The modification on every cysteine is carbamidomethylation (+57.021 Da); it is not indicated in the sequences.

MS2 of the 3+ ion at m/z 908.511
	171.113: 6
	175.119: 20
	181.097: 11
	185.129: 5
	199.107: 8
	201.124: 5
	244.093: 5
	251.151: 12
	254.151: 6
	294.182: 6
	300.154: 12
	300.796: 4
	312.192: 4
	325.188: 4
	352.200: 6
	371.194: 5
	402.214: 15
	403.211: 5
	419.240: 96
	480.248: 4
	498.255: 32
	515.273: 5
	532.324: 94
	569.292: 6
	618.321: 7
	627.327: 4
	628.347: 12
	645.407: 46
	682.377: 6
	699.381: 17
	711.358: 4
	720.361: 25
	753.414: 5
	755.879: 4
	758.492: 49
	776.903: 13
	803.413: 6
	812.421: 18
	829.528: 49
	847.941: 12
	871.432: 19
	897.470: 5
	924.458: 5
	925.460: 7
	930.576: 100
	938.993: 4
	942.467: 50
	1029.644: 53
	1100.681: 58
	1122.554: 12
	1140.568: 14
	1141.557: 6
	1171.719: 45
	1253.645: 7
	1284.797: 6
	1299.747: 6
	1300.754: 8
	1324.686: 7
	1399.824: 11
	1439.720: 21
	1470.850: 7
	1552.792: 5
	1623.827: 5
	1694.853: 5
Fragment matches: 171.11 internal AV, 175.12 y1, 181.10 internal PT-H2O, 185.13 internal LA, 199.11 internal PT, 201.12 internal VT, 244.09 internal AGD, 251.15 b2, 294.18 internal PTL-H2O, 300.15 internal LAD, 312.19 internal PTL, 352.20 b3, 371.19 internal ADLA, 402.21 y3-NH3, 419.24 y3, 498.26 internal PTLAD, 532.32 y4, 618.32 b12-H2O++, 627.33 b12++, 628.35 b5, 645.41 y5, 699.38 b6, 711.36 b14-H2O++, 720.36 b14++, 758.49 y6, 776.90 b15++, 803.41 b16-H2O++, 812.42 b16++, 829.53 y7, 847.94 b17++, 871.43 b8, 897.47 b18++, 924.46 b9-H2O, 930.58 y8, 938.99 b19-H2O++, 942.47 b9, 1029.64 y9, 1100.68 y10, 1122.55 b11-H2O, 1140.57 b11, 1171.72 y11, 1253.65 b12, 1284.80 y12, 1324.69 b13, 1399.82 y13, 1439.72 b14, 1552.79 b15, 1623.83 b16
Best hit: LHTYLAGDAPTLADLAAVTALLLPFR
Chance of being right: 0.99
Molecular formula: C127H203N31O35; Monoisotopic mass: 2722.5058 Da; Explained intensity: 92%; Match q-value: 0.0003; Observed mass: 2722.511 Da

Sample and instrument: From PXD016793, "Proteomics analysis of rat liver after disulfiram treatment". The origin of the sample is Rattus norvegicus. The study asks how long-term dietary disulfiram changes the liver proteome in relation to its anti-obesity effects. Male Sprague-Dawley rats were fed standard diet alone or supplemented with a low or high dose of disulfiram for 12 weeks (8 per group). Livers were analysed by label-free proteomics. The sample: strain: Sprague-Dawley; material: liver; treatment: disulfiram; dose: 100 mg/kg body weight; medium: standard diet; time: 12 weeks. Peptides were generated by digestion with trypsin. The instrument in this experiment was Q Exactive; ions were fragmented by HCD.